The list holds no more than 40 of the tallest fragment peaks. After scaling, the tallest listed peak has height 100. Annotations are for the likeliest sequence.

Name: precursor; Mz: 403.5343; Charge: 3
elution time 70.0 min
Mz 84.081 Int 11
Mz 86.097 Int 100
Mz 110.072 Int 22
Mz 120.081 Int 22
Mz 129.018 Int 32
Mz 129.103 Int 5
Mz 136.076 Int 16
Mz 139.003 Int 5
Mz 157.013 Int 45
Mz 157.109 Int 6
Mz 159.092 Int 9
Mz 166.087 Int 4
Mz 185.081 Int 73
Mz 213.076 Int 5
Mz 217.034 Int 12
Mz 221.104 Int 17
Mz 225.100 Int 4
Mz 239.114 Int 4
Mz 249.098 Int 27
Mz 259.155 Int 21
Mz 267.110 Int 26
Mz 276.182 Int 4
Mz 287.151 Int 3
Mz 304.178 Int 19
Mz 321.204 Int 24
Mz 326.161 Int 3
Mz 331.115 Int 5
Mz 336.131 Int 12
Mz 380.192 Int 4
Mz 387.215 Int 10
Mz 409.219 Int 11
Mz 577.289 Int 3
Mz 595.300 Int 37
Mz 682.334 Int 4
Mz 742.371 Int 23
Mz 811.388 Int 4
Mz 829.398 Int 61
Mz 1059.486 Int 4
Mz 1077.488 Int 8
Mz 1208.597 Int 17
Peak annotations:
y1 +F: 166.087
y3 +RS: 409.219
y4 +W: 595.300
y5 +F: 742.371
y6 +S: 829.398
b3 +IEH: 380.192
y4-H2O: 577.289
y6-H2O: 811.388
y8-H2O: 1077.488
internal-HS: 225.100
internal-EH-CO: 239.114
internal-EH-H2O: 249.098
internal-EH: 267.110
immonium L/I: 86.097
immonium H: 110.072
immonium F: 120.081
immonium W: 159.092
Sequences that fit:
- IEHSFWRSF - almost certain, 99%
Modified residues: none; Chemical formula: C58H77N15O14; Monoisotopic mass: 1207.5774 Da; Precursor error: +3.0 ppm; Cleavages seen: 5 of 8; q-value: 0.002; Protein: DNA damage-binding protein 1 (DDB1, Q16531); Taxon: Homo sapiens; Residues the ladder does not order: I1-H3, R7-S8

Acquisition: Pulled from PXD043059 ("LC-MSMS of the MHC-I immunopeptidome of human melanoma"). Source species: Homo sapiens. The sample: extract: MHC class I immunoprecipitated peptides. Digestion protocol: none (no protease). Instrument for these spectra: orbitrap.